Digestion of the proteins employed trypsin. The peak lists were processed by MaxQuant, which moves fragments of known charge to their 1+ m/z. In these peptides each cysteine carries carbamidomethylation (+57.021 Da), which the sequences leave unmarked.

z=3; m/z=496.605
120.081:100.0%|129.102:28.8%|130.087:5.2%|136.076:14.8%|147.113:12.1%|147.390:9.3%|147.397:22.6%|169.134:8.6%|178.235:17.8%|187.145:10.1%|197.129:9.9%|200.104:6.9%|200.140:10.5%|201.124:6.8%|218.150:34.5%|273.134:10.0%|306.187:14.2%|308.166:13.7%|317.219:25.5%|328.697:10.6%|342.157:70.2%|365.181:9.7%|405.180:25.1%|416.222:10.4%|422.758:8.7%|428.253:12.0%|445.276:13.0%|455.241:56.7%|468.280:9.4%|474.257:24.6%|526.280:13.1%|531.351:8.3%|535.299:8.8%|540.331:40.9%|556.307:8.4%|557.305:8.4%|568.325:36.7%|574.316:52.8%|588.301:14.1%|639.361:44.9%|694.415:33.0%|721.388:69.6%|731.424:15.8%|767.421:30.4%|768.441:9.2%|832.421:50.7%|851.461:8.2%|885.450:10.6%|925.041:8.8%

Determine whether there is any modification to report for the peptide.
No, none.

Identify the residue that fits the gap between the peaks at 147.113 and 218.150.
Peak-to-peak difference 71.037; matches alanine (A), residue mass 71.037.

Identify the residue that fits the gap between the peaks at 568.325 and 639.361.
Subtraction gives 71.036, which matches the residue mass of alanine (A) (71.037).

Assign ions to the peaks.
147.11 [y1 +K] | 218.15 [y2 +A] | 317.22 [y3 +V] | 445.28 [y4 +Q] | 574.32 [y5 +E] | 721.39 [y6 +F] | 342.16 [b3 +FGH] | 455.24 [b4 +I] | 568.33 [b5 +I] | 639.36 [b6 +A] | 767.42 [b7 +Q] | 129.10 [y1-H2O] | 130.09 [y1-NH3] | 200.14 [y2-H2O] | 201.12 [y2-NH3] | 428.25 [y4-NH3] | 556.31 [y5-H2O] | 832.42 [y7-NH3] | 416.22 [y7-H2O(2+)] | 540.33 [a5] | 200.10 [int(AQ)] | 405.18 [int(QFE)] | 120.08 [immonium F]

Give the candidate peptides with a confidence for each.
FGHIIAQFEQVAK (prob. 99%)

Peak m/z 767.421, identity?
The signal at m/z 767.421 is annotated b7: the first 7 residues (FGHIIAQ), charge 1+.

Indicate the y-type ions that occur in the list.
y1, y2, y3, y4, y5 and y6.